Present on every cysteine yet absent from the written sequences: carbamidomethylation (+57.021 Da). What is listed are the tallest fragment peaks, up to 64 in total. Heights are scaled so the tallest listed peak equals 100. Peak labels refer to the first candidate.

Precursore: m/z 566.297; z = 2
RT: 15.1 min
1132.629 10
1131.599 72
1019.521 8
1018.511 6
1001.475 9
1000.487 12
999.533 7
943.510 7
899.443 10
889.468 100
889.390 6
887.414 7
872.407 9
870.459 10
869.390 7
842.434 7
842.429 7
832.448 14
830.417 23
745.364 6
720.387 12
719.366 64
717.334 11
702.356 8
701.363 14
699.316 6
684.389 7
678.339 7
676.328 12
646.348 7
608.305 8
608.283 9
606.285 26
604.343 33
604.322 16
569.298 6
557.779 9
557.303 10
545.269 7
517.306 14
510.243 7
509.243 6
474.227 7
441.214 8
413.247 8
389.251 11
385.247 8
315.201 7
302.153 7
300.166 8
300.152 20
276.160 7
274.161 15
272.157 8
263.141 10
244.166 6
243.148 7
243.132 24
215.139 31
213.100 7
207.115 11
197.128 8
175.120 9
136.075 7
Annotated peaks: 175.120 = y1; 276.160 = y2; 389.251 = y3; 517.306 = y4; 604.343 = y5; 719.366 = y6; 832.448 = y7; 889.468 = y8; 1018.511 = y9; 243.132 = b2; 300.152 = b3; 413.247 = b4; 701.363 = y6-H2O; 1000.487 = y9-H2O; 1001.475 = y9-NH3; 510.243 = b5-H2O; 215.139 = a2; 272.157 = a3; 557.303 = p-H2O++; 557.779 = p-NH3++; 1131.599 = p
What it could be:
1. LEGLDSQLTR 0.90
Modified residues: none; Elemental formula: C47H82N14O18; Monoisotopic mass: 1130.5932 Da; Explained intensity: 55%; Bonds covered: 9 of 9; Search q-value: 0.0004; Precursor neutral mass: 1130.579 Da

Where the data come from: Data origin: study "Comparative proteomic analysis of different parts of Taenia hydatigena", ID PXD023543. Sample: Taenia hydatigena. Enzyme used for proteolysis: trypsin. The instrument used was TripleTOF 5600.